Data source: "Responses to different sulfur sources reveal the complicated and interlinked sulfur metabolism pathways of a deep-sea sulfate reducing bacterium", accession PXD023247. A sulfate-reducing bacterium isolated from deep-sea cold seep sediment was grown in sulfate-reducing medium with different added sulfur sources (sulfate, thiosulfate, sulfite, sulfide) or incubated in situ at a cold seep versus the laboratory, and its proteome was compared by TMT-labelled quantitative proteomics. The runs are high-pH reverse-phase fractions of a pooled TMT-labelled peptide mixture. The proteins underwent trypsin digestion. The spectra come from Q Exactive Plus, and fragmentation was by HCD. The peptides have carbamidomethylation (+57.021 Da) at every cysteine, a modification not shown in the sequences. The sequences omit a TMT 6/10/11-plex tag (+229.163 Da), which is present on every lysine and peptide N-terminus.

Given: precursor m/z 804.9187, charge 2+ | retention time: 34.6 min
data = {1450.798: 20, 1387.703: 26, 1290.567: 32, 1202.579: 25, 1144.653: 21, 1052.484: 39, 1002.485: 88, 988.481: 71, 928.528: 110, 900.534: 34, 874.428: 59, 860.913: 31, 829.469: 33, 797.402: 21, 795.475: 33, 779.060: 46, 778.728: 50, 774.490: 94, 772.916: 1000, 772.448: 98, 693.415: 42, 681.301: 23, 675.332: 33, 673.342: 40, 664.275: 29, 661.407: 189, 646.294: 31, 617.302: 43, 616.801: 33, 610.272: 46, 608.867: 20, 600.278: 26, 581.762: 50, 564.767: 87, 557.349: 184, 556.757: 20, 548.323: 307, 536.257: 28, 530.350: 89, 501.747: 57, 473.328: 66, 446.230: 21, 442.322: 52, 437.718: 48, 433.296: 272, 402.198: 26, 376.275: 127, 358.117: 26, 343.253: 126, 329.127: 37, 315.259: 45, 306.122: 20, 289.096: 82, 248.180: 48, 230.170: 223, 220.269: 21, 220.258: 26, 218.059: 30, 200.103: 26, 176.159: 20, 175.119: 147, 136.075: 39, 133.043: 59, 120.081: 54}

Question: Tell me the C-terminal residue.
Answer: Arginine, i.e. R.

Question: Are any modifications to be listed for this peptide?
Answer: Yes, namely oxidation on M10.

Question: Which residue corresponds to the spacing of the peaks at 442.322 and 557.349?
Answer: The match is aspartate (D): gap 115.027, residue mass 115.027.

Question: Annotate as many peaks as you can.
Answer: 772.916 precursor-CH4SO++; 230.170 cleaved tag; 557.349 b3+; 175.119 y1+; 343.253 b1+; 928.528 b7+; 988.481 y9-CH4SO+; 120.081 imm(F); 442.322 b2+; 315.259 a1+; 617.302 y5-CH4SO+; 1052.484 y9+; 900.534 a7+; 664.275 y5-NH3+; 1202.579 y11-CH4SO+; 681.301 y5+

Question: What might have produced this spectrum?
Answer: LVDSQGVPFM[Oxidation]DR
Match confidence: high

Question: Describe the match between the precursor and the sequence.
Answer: m/z calculated: 804.9163. Resulting error: +3.0 ppm.